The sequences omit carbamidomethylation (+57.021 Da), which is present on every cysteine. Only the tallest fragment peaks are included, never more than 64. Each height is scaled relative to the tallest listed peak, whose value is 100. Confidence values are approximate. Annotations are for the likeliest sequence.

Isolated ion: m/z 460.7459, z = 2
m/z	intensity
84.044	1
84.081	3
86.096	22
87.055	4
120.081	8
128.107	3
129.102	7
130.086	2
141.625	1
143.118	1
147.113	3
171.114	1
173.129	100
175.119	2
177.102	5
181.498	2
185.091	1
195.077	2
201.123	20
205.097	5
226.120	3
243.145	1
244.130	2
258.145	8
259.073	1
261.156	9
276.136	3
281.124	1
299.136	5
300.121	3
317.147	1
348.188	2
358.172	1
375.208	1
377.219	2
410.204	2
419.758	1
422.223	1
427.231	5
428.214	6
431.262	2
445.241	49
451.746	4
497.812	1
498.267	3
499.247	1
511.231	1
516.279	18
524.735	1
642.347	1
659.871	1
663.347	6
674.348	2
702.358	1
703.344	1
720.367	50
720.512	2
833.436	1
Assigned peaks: 147.113 y1, 261.156 y2, 348.188 y3, 445.241 y4, 516.279 y5, 663.347 y6, 720.367 y7, 201.123 b2, 258.145 b3, 129.102 y1-H2O, 130.086 y1-NH3, 243.145 y2-H2O, 244.130 y2-NH3, 427.231 y4-H2O, 428.214 y4-NH3, 498.267 y5-H2O, 499.247 y5-NH3, 702.358 y7-H2O, 703.344 y7-NH3, 173.129 a2, 143.118 internal LG-CO, 171.114 internal LG, 177.102 internal GF-CO, 185.091 internal PS, 205.097 internal GF, 276.136 internal GFA, 281.124 internal PSN-H2O, 299.136 internal PSN, 84.081 imm. K-NH3, 86.096 imm. L/I, 87.055 imm. N, 120.081 imm. F
Candidate sequences:
#1 SLGFAPSNK | 0.99
Molecular formula: C41H65N11O13
Error: +1.0 ppm
Share of listed intensity explained: 88%
Bond coverage: 7 of 8
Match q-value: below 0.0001
Source protein: Myosin light chain 2, putative (TGME49_297470, S8FBF7)
Protein positions: 263-271
Organism: Toxoplasma gondii
Observed mass: 919.477 Da
Order taken from the database: S1-L2

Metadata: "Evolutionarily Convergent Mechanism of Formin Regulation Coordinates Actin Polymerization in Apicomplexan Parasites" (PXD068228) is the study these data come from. The origin of the sample is Toxoplasma gondii ME49. Conditions of this sample: strain: ME49; extract: in-gel tryptic digest. Proteolysis: trypsin. Measured on Orbitrap Eclipse.